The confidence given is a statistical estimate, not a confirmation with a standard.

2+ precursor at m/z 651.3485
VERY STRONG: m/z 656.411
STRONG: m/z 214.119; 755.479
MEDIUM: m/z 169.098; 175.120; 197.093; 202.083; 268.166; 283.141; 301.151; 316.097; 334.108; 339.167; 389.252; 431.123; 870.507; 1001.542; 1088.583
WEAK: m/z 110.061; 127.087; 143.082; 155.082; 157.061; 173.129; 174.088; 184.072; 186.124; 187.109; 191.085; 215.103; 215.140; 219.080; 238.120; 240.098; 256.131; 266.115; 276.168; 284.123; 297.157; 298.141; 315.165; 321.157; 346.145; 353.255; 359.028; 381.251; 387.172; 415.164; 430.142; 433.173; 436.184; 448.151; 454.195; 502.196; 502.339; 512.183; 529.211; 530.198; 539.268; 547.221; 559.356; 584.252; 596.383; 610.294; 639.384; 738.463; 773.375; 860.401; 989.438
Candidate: VNSMDVPGILTR
Match probability: 99%
PTMs: none
Formula: C55H96N16O18S
Precursor error: +1.2 ppm
Backbone bonds with an ion: 10 of 11
Protein: Glutamyl-tRNA(Gln) amidotransferase subunit A, mitochondrial (QRSL1, Q9H0R6)
Protein's organism: Homo sapiens
Neutral mass: 1300.682 Da
Ions assigned: 656.411 is y6+ | 755.479 is y7+ | 214.119 is b2+ | 870.507 is y8+ | 1088.583 is y10+ | 301.151 is b3+ | 197.093 is b2-NH3+ | 283.141 is b3-H2O+ | 175.120 is y1+ | 334.108 is internal SMD | 389.252 is y3+ | 202.083 is internal NS | 268.166 is internal PGI | 316.097 is internal SMD-H2O | 1001.542 is y9+ | 559.356 is y5+ | 284.123 is b3-NH3+ | 448.151 is internal NSMD | 530.198 is b5-NH3+ | 639.384 is y6-NH3+ | 174.088 is internal NS-CO | 529.211 is b5-H2O+ | 155.082 is internal PG | 547.221 is b5+ | 187.109 is internal DV-CO | 276.168 is y2+ | 186.124 is a2+ | 191.085 is internal SM-CO | 184.072 is internal NS-H2O | 219.080 is internal SM | 381.251 is internal PGIL | 415.164 is b4-NH3+ | 433.173 is internal SMDV | 127.087 is internal PG-CO | 502.339 is y4+ | 215.103 is internal DV | 215.140 is internal LT | 346.145 is internal MDV

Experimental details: Sample species: Homo sapiens. MS/MS fragmentation: HCD.